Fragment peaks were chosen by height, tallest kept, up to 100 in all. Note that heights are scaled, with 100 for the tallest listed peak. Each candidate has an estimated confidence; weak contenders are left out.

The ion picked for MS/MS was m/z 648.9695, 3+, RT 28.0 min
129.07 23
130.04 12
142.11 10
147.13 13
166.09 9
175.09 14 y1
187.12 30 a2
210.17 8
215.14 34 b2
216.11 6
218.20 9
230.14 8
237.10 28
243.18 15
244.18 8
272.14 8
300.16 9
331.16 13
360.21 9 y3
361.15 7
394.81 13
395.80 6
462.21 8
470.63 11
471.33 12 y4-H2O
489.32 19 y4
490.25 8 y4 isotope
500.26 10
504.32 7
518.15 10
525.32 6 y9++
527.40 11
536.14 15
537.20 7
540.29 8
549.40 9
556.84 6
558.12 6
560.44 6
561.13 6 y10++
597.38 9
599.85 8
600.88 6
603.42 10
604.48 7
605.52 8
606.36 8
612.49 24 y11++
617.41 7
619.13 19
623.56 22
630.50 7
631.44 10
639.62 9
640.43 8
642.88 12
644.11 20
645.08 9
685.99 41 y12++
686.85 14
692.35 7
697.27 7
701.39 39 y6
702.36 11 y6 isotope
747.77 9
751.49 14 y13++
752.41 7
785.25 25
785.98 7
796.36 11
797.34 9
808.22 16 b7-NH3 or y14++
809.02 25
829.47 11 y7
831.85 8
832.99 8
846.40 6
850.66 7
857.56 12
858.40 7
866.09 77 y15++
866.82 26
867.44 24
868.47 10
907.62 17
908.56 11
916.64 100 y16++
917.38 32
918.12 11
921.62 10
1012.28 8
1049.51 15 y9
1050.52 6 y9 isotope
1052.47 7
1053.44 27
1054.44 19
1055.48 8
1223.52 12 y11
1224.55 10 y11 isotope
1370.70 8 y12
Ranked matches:
- ITDNMFCAGYKPDEGKR 99%
Modifications: none | Monoisotopic mass: 1943.8870 Da | Precursor error: -0.2 ppm | Bonds covered: 12 of 16 | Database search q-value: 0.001 | Protein match: Prothrombin (F2, P00734) | Location: 544-560 | Species: Homo sapiens | Precursor neutral mass: 1943.887 Da | Stretches of unproven order: D3-N4, G9-Y10, P12-D13, G15-K16

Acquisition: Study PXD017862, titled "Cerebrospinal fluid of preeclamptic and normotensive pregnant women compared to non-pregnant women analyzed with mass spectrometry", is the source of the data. Organism of origin: Homo sapiens. Sample details: material: cerebrospinal fluid; clinical group: non-pregnant. Digestion of the proteins employed trypsin. Recorded with HCD fragmentation (instrument: Orbitrap Fusion Lumos). MS2 resolution: low (0.5 m/z tolerance).